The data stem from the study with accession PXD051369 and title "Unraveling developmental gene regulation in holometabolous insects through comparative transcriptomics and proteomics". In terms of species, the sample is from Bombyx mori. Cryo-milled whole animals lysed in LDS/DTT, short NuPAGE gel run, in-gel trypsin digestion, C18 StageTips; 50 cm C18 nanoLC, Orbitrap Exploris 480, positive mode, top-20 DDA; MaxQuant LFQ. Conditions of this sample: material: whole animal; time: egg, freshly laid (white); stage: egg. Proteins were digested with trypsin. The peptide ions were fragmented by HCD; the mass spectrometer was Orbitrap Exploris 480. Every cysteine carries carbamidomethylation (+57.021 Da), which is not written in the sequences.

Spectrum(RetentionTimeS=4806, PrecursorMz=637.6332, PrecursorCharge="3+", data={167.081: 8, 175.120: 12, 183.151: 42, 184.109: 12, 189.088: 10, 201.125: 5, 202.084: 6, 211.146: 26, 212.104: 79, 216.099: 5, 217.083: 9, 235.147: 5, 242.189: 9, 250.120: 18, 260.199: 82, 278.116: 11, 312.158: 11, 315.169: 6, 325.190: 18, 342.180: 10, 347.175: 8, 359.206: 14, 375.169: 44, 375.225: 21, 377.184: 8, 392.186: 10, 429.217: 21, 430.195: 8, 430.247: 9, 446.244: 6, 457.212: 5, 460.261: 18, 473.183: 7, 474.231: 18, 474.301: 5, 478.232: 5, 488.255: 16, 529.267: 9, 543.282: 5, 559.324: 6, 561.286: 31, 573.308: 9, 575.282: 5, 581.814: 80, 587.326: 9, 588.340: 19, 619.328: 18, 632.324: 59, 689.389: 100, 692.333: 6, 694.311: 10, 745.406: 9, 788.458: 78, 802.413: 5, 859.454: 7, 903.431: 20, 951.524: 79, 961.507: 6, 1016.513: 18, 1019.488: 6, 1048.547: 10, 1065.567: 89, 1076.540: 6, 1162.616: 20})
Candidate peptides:
- DTLSNYPTCNIAMAPSR (confidence 90%)
Mods: only the fixed ones; Monoisotopic mass: 1909.8662 Da; Precursor mass error: +6.0 ppm; Backbone bonds with an ion: 10 of 16; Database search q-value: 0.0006; Organism: Bombyx mori
Fragment matches: 175.120 y_1; 359.206 y_3; 430.247 y_4; 561.286 y_5; 632.324 y_6; 745.406 y_7; 859.454 y_8; 1019.488 y_9; 217.083 b_2; 694.311 b_6; 342.180 y_3-NH3; 312.158 b_3-H2O; 189.088 a_2
Probable second peptide in the scan: LPNYVTNVDLK (2+), giving 211.146 b_2; 260.199 y_2; 325.190 b_3; 375.225 y_3; 488.255 b_4; 587.326 b_5; 588.340 y_5; 689.389 y_6; 788.458 y_7; 802.413 b_7; 951.524 y_8; 1016.513 b_9; 1065.567 y_9; 1162.616 y_10